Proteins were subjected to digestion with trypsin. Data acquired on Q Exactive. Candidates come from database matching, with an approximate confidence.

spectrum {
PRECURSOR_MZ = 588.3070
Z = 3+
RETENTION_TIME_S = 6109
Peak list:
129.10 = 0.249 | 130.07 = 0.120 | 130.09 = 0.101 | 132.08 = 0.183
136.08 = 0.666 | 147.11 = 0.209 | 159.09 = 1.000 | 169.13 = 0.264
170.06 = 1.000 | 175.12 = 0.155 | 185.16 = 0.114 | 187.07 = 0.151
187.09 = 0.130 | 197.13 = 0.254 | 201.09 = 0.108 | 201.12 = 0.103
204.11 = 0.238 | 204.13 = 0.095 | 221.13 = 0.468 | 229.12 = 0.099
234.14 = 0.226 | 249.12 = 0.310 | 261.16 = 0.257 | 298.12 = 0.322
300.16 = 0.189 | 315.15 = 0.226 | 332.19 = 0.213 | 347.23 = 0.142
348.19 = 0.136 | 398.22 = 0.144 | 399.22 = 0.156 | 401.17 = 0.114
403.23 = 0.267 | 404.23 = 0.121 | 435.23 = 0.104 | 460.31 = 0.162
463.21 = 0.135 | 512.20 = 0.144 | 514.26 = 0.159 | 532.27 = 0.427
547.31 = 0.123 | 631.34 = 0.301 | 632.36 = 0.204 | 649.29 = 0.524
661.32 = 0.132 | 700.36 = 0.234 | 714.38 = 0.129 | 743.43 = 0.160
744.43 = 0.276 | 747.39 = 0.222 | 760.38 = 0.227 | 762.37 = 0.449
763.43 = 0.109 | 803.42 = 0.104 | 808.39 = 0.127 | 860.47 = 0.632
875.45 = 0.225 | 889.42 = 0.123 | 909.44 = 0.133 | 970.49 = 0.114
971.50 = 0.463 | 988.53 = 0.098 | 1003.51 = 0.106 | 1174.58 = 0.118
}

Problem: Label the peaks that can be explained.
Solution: 147.11 -> y1 +K; 204.13 -> y2 +G; 261.16 -> y3 +G; 332.19 -> y4 +A; 403.23 -> y5 +A; 532.27 -> y6 +E; 631.34 -> y7 +V; 760.38 -> y8 +E; 889.42 -> y9 +E; 803.42 -> b8; 1003.51 -> b10 +AE; 129.10 -> y1-H2O; 130.09 -> y1-NH3; 514.26 -> y6-H2O; 714.38 -> b7-H2O; 300.16 -> internal-VEA; 401.17 -> internal-AAEE; 435.23 -> internal-GTIY; 136.08 -> imm(Y)

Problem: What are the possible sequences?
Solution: LPGTIYSAAEEVEAAGGK
Chance of being right: 90%
Could also be: nothing close

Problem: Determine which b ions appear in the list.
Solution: b8 and b10.

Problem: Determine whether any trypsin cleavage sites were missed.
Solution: The peptide contains none.